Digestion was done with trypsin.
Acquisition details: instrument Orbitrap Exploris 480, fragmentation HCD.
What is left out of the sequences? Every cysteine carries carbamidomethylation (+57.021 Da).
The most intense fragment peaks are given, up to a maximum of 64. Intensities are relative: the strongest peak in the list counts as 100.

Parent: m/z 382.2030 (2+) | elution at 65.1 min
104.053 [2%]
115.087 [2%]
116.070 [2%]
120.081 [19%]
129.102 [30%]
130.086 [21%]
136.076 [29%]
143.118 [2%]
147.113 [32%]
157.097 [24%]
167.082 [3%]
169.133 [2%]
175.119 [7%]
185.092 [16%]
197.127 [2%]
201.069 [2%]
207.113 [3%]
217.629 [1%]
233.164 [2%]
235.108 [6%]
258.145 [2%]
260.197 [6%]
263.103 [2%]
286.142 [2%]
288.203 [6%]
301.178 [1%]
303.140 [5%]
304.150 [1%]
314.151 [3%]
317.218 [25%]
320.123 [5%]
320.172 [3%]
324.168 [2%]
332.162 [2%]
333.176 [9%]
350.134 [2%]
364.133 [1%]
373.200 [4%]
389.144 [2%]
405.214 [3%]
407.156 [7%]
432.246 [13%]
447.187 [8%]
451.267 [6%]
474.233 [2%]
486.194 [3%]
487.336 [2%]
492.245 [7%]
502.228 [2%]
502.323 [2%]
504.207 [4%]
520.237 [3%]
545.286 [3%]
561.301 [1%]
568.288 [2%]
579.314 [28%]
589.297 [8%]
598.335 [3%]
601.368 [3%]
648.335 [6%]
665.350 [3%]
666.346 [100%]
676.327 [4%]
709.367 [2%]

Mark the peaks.
147.113: y1 +K, 260.197: y2 +L, 317.218: y3 +G, 432.246: y4 +D, 332.162: b3 +AM[Oxidation]I, 447.187: b4 +D, 504.207: b5 +G, 129.102: y1-H2O, 130.086: y1-NH3, 201.069: b2-H2O, 314.151: b3-H2O, 373.200: parent-H2O^2+, 286.142: internal IDG, 104.053: imm M

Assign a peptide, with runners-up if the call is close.
- AM[Oxidation]IDGLK [0.90]

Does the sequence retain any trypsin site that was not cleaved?
Missed cleavages: none.

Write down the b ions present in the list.
b3, b4 and b5.